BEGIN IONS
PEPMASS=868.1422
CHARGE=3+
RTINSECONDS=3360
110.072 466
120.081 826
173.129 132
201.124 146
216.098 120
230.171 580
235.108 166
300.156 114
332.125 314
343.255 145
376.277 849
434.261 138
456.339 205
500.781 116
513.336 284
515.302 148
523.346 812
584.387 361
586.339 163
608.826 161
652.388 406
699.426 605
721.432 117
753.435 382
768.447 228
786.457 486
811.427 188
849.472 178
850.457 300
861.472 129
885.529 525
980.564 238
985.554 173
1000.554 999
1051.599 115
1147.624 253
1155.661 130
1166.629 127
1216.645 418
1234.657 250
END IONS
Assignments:
mz,ion
376.277,y1 +K[TMT6plex]
523.346,y2 +F
1166.629,y8
343.255,b1 +[TMT6plex]-I
699.426,b5-H2O
300.156,internal-TTP
120.081,imm. F
230.171,intact tag
Top hit: [TMT6plex]-ITATTTQVTSTTTQDTTPFK[TMT6plex] at M+1 - medium
Measured neutral mass: 2601.405 Da (M+1 peak)

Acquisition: The sample derives from Homo sapiens. Sample conditions: run type: fraction series; material: synovial tissue; mixed groups: rheumatoid arthritis pools and osteoarthritis pools; extract: high pH reversed-phase peptide fraction. Cleaved with trypsin. Instrument: Q Exactive (fragmentation by HCD).